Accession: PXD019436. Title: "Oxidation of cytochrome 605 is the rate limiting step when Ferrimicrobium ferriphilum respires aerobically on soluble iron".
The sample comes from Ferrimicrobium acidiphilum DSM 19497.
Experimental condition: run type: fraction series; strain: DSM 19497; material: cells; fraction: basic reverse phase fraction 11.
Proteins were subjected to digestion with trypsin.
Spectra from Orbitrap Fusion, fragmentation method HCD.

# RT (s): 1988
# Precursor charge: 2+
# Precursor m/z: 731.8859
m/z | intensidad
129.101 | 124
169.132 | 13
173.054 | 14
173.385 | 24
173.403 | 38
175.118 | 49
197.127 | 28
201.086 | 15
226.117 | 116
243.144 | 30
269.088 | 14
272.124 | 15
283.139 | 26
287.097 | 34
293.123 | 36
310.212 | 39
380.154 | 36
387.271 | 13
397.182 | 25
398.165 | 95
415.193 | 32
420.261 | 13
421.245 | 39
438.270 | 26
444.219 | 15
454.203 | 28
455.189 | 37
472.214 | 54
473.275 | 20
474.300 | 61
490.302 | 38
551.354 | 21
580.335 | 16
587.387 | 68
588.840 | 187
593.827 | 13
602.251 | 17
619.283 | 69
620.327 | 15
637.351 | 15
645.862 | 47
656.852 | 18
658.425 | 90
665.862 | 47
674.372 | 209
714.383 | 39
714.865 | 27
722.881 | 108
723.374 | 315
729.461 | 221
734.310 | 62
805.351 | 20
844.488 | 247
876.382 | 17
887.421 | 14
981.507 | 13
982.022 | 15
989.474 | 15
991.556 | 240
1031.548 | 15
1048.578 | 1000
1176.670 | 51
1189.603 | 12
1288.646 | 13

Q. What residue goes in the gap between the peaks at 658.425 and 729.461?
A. With a residue mass of 71.037, alanine (A) matches the gap of 71.036.

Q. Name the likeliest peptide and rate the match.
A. DGNKGFDAALSLVR
Reliability: secure, 99%

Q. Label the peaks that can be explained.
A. 173.054 b2; 175.118 y1; 243.144 internal-NK; 269.088 b3-H2O; 287.097 b3; 387.271 y3; 397.182 b4-H2O; 398.165 b4-NH3; 415.193 b4; 444.219 a5; 454.203 b5-H2O; 455.189 b5-NH3; 472.214 b5; 474.300 y4; 587.387 y5; 588.840 y11^2; 602.251 b6-NH3; 619.283 b6; 637.351 y12-NH3^2; 645.862 y12^2; 658.425 y6; 665.862 y13-NH3^2; 674.372 y13^2; 722.881 p-H2O^2; 723.374 p-NH3^2; 729.461 y7; 734.310 b7; 805.351 b8; 844.488 y8; 876.382 b9; 989.474 b10; 991.556 y9; 1031.548 y10-NH3; 1048.578 y10; 1176.670 y11; 1288.646 b13